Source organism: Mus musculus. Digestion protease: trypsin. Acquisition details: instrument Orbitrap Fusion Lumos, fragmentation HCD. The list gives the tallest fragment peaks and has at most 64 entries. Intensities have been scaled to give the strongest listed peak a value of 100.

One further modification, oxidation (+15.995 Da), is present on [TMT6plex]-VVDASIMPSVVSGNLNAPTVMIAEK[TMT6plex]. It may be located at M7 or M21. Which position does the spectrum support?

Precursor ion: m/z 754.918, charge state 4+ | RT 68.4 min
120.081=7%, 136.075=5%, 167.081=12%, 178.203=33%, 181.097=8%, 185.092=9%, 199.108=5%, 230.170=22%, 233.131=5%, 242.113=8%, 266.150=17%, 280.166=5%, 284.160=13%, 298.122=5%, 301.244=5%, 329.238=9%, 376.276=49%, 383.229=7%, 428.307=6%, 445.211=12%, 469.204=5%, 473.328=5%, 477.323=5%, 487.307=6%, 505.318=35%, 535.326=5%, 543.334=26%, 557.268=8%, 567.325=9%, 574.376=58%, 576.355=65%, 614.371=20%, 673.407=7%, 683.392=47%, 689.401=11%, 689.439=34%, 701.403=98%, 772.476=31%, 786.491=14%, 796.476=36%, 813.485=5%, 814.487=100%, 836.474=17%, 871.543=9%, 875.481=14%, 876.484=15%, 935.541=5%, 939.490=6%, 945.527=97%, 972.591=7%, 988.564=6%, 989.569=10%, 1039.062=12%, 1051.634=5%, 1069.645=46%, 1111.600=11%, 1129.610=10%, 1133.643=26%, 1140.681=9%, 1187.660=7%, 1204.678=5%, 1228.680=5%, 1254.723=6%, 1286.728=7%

The site is M21, that is, [TMT6plex]-VVDASIMPSVVSGNLNAPTVM[Oxidation]IAEK[TMT6plex]. Placement on M21 fits y5 at 836.474, b7 at 945.527 and y8 at 1133.643; placement on M7 does not.

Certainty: 0.99
Assignments:
mz,ion
814.487,b6
701.403,b5
945.527,b7
576.355,y3
376.276,y1
683.392,b5-H2O
1069.645,y8-CH4SO
796.476,b6-H2O
505.318,y2
689.439,y4
772.476,y5-CH4SO
1133.643,y8
543.334,b3
230.170,whole tag
614.371,b4
836.474,y5
266.150,internal-PSV-H2O
786.491,a6
284.160,internal-PSV
445.211,internal-PTVM[Oxidation]
167.081,internal-PS-H2O
1111.600,b9-H2O
1129.610,b9
871.543,y6-CH4SO
185.092,internal-PS
329.238,b1
567.325,y8++
1140.681,y9-CH4SO
181.097,internal-PT-H2O
673.407,a5
1187.660,y9-NH3
383.229,internal-PSVV
972.591,y7-CH4SO
1254.723,y10-CH4SO
428.307,b2
487.307,y2-H2O
301.244,a1
935.541,y6
199.108,internal-PT
535.326,y8-CH4SO++
280.166,y3-NH3++
1204.678,y9
1228.680,b10